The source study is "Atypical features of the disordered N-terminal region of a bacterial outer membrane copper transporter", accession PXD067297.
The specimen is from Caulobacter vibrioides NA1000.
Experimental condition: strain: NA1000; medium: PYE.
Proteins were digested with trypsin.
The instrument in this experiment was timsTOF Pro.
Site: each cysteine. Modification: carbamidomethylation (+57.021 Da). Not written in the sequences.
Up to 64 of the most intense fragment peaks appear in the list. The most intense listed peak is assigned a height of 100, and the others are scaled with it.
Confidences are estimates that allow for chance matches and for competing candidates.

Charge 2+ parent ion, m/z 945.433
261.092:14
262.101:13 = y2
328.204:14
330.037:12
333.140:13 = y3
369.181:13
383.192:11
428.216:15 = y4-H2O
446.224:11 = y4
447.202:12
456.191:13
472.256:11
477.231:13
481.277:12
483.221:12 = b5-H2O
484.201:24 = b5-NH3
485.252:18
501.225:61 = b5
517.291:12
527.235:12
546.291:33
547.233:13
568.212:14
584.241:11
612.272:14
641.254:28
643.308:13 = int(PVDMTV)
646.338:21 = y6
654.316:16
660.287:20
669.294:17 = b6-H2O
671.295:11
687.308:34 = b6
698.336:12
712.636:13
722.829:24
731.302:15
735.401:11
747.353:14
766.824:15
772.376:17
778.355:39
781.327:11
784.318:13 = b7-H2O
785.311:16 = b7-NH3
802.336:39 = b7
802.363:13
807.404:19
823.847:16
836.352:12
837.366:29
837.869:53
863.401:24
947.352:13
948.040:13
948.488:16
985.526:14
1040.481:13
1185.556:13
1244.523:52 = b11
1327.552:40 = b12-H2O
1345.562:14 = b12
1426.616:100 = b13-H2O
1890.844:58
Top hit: EASVNWDPVDMTVLANE
Assignment confidence: almost certain, 99%
PTMs: none
Elemental formula: C81H124N20O30S
Calculated mass: 1888.8513 Da
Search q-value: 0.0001
Organism: Caulobacter vibrioides
Residues whose order the peaks leave open: E1-N5, P8-M11, N16-E17